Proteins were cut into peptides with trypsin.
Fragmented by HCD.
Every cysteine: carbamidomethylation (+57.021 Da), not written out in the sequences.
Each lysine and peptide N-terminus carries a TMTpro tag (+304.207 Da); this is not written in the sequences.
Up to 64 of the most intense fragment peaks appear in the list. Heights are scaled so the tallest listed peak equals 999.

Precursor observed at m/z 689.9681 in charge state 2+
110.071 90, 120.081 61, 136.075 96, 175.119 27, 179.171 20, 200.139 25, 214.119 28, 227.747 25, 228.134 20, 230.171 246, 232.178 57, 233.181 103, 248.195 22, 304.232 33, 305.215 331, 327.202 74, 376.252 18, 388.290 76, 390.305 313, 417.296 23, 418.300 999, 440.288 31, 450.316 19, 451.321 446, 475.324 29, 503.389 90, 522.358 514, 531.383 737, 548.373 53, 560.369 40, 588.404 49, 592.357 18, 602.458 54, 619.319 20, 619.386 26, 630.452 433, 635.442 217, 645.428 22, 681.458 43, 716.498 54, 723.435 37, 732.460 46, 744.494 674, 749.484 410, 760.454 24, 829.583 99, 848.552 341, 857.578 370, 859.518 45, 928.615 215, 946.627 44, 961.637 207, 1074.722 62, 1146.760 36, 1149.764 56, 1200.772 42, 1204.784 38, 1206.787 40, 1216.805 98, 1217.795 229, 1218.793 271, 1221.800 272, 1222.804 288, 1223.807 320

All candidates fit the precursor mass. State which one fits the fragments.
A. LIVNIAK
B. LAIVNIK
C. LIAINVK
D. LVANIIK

The answer is A. The b and y ion matches total 12 for A, 4 for B, 6 for C and 5 for D.

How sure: 99%
Fragment ions:
* 451.321 = y1+
* 522.358 = y2+
* 635.442 = y3+
* 749.484 = y4+
* 848.552 = y5+
* 961.637 = y6+
* 418.300 = b1+
* 531.383 = b2+
* 630.452 = b3+
* 744.494 = b4+
* 857.578 = b5+
* 928.615 = b6+
* 732.460 = y4-NH3+
* 390.305 = a1+
* 503.389 = a2+
* 602.458 = a3+
* 716.498 = a4+
* 829.583 = a5+
* 681.458 = p-NH3++
* 200.139 = internal NI-CO
* 214.119 = internal VN
* 228.134 = internal NI
* 327.202 = internal IVN
* 440.288 = internal IVNI
* 305.215 = whole tag